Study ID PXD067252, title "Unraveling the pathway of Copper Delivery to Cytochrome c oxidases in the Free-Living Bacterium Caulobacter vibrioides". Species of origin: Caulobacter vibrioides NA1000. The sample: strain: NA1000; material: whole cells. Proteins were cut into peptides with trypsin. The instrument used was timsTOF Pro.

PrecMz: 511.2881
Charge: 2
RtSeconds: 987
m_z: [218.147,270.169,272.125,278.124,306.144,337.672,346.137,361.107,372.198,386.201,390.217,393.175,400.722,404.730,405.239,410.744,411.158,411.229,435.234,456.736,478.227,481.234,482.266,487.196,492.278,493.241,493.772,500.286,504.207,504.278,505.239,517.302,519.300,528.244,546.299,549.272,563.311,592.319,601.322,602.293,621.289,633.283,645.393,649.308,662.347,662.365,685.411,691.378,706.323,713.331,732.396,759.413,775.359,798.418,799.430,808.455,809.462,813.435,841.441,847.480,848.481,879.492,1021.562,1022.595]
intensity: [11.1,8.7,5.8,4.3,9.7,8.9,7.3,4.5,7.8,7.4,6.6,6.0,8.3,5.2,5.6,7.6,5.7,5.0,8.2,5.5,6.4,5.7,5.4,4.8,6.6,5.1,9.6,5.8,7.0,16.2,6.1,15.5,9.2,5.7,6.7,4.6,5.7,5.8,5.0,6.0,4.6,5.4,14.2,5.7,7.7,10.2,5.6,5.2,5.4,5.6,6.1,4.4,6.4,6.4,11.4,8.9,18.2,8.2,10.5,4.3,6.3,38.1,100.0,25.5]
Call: AAAYKDIAAK
Match probability: 0.99
Modifications: none
Formula: C46H76N12O14
Monoisotopic mass: 1020.5604 Da
Share of listed intensity explained: 33%
Bond coverage: 5 of 9
Taxon: Caulobacter vibrioides
Order taken from the database: D6-A8, A9-K10
Fragment ions: 218.15 y2, 517.30 y5, 645.39 y6, 808.46 y7, 404.73 y7(2+), 879.49 y8, 602.29 b6-H2O, 1021.56 parent